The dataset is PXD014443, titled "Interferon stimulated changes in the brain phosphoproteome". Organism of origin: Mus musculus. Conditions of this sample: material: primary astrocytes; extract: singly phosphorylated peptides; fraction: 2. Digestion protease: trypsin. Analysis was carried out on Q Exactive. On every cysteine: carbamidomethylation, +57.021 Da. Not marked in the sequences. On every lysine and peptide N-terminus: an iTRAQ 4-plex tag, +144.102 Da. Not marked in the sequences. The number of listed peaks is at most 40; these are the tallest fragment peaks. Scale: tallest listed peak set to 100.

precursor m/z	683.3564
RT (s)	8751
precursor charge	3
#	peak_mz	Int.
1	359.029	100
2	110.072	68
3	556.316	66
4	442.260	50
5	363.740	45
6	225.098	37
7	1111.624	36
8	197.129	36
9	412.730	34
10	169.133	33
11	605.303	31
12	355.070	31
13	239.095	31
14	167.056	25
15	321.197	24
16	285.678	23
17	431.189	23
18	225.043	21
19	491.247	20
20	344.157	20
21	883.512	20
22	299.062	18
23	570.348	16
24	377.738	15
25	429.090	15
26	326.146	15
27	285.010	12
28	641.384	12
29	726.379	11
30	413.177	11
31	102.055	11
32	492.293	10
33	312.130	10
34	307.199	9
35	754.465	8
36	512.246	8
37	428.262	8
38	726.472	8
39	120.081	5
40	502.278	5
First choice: SRLS[Phospho]AIEIDIPVVSHST (prob. 75%) / S[Phospho]RLSAIEIDIPVVSHST (prob. 25%)
Protein match: Claudin-12 (Cldn12, Q9ET43) | Species: Mus musculus | Measured neutral mass: 2047.047 Da
Marked peaks for the leading candidate: imm. H = 110.072, b9-H3PO4^2+ = 556.316, b7-H3PO4^2+ = 442.260, int SH = 225.098, b9-H3PO4 = 1111.624, int PV = 197.129, int PV-CO = 169.133, b9^2+ = 605.303, b5-H3PO4^2+ = 321.197, b4-H3PO4^2+ = 285.678, y4 = 431.189, b7^2+ = 491.247, y3 = 344.157, b7-H3PO4 = 883.512, b4-H3PO4 = 570.348, b6-H3PO4^2+ = 377.738, y3-H2O = 326.146, b5-H3PO4 = 641.384, y7 = 726.379, y4-H2O = 413.177, y1-H2O = 102.055, int SHS = 312.130, b6-H3PO4 = 754.465, y5-H2O = 512.246